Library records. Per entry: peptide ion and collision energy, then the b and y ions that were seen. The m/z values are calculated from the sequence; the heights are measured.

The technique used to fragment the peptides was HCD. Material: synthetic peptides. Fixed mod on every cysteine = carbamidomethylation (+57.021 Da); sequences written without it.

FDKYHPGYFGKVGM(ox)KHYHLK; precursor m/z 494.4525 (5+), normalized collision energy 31
147.113 = 1000 [y1]
260.197 = 430 [y2]
263.103 = 290 [b2]
280.663 = 50 [y4++]
346.164 = 250 [b5++]
349.193 = 320 [y5++]
376.871 = 110 [y9+++]
391.198 = 80 [b3]
397.256 = 200 [y3]
419.569 = 50 [y10+++]
423.201 = 110 [b7++]
438.576 = 50 [y11+++]
486.758 = 90 [y7++]
487.599 = 70 [y12+++]
504.732 = 190 [b8++]
515.269 = 490 [y8++]
554.261 = 180 [b4]
560.319 = 390 [y4]
560.961 = 150 [y14+++]
564.803 = 370 [y9++]
593.312 = 720 [y15+++]
628.850 = 130 [y10++]
657.361 = 250 [y11++]
670.825 = 150 [b11++]
691.320 = 650 [b5]
693.352 = 100 [y17+++]
697.378 = 300 [y5]
730.895 = 210 [y12++]
840.938 = 150 [y14++]
889.464 = 160 [y15++]
1029.530 = 60 [y8]

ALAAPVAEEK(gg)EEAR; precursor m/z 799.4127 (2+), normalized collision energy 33
175.119 = 40 [y1]
185.128 = 320 [b2]
246.156 = 70 [y2]
256.166 = 570 [b3]
327.203 = 70 [b4]
375.199 = 30 [y3]
424.255 = 10 [b5]
504.241 = 40 [y4]
523.324 = 10 [b6]
538.254 = 30 [y8++]
587.789 = 20 [y9++]
636.315 = 370 [y10++]
671.833 = 70 [y11++]
746.379 = 90 [y5]
875.422 = 120 [y6]
1004.464 = 180 [y7]
1075.501 = 440 [y8]
1174.570 = 150 [y9]
1271.623 = 1000 [y10]
1342.660 = 90 [y11]
1413.697 = 70 [y12]

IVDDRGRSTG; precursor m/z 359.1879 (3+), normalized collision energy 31
177.087 = 20 [y2]
213.160 = 20 [b2]
317.175 = 210 [y6++]
374.688 = 1000 [y7++]
432.202 = 450 [y8++]
477.242 = 70 [y5]
481.736 = 730 [y9++]

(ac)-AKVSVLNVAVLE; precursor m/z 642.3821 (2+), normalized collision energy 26
148.060 = 240 [y1]
242.150 = 20 [b2]
261.145 = 1000 [y2]
341.218 = 60 [b3]
360.213 = 90 [y3]
377.727 = 30 [b7++]
427.261 = 330 [b8++]
428.250 = 40 [b4]
431.250 = 70 [y4]
462.779 = 820 [b9++]
512.313 = 460 [b10++]
527.319 = 60 [b5]
530.318 = 30 [y5]
568.856 = 60 [b11++]
640.403 = 60 [b6]
644.361 = 40 [y6]
754.446 = 90 [b7]
757.445 = 30 [y7]
853.514 = 120 [b8]
924.551 = 420 [b9]
1023.620 = 700 [b10]
1136.704 = 80 [b11]

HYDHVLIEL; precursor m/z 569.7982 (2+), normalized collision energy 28
132.102 = 80 [y1]
261.145 = 110 [y2]
277.111 = 60 [b4++]
301.130 = 30 [b2]
326.646 = 540 [b5++]
374.229 = 60 [y3]
383.188 = 1000 [b6++]
416.156 = 40 [b3]
439.730 = 370 [b7++]
487.313 = 10 [y4]
504.251 = 520 [b8++]
553.215 = 240 [b4]
652.284 = 400 [b5]
765.368 = 580 [b6]
878.452 = 240 [b7]
1001.530 = 10 [y8]
1007.495 = 70 [b8]

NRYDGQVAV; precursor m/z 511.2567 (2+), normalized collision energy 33
118.086 = 140 [y1]
189.123 = 250 [y2]
271.151 = 30 [b2]
288.192 = 10 [y3]
303.635 = 20 [b5++]
367.664 = 90 [b6++]
417.199 = 30 [b7++]
434.215 = 10 [b3]
549.242 = 110 [b4]
606.263 = 90 [b5]
734.322 = 1000 [b6]
833.390 = 330 [b7]
904.427 = 110 [b8]

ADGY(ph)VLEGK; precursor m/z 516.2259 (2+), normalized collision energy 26
147.113 = 70 [y1]
187.071 = 440 [b2]
204.134 = 500 [y2]
244.093 = 80 [b3]
333.177 = 300 [y3]
423.194 = 310 [y7++]
446.261 = 270 [y4]
480.707 = 420 [y8++]
487.122 = 130 [b4]
545.329 = 360 [y5]
586.191 = 80 [b5]
699.275 = 60 [b6]
788.359 = 150 [y6]
828.318 = 50 [b7]
845.380 = 1000 [y7]
885.339 = 20 [b8]
960.407 = 220 [y8]

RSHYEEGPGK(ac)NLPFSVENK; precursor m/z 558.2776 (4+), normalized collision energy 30
147.113 = 50 [y1]
261.156 = 90 [y2]
337.156 = 50 [b5++]
381.199 = 120 [b3]
390.198 = 50 [y3]
395.188 = 70 [b10+++]
401.678 = 50 [b6++]
410.714 = 230 [y7++]
430.188 = 90 [b7++]
433.202 = 90 [b11+++]
470.897 = 210 [b12+++]
478.715 = 60 [b8++]
489.267 = 60 [y4]
503.248 = 30 [b13+++]
507.225 = 170 [b9++]
544.263 = 70 [b4]
576.299 = 180 [y5]
592.278 = 410 [b10++]
609.330 = 30 [y10++]
649.300 = 750 [b11++]
673.305 = 80 [b5]
705.842 = 100 [b12++]
723.367 = 180 [y6]
802.348 = 120 [b6]
820.420 = 1000 [y7]
859.369 = 160 [b7]
933.504 = 30 [y8]
1013.444 = 30 [b9]
1047.547 = 10 [y9]

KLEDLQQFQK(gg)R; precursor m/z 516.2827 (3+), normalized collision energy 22
175.119 = 110 [y1]
242.186 = 30 [b2]
273.161 = 60 [y3++]
300.174 = 30 [b5++]
346.696 = 240 [y4++]
364.203 = 320 [b6++]
371.229 = 80 [b3]
410.725 = 190 [y5++]
417.257 = 260 [y2]
428.232 = 330 [b7++]
474.754 = 40 [y6++]
486.256 = 240 [b4]
501.766 = 140 [b8++]
531.296 = 170 [y7++]
545.315 = 830 [y3]
565.796 = 30 [b9++]
588.810 = 70 [y8++]
599.340 = 480 [b5]
653.331 = 170 [y9++]
686.865 = 90 [b10++]
692.384 = 1000 [y4]
709.873 = 330 [y10++]
727.398 = 510 [b6]
820.442 = 550 [y5]
855.457 = 450 [b7]
1002.525 = 60 [b8]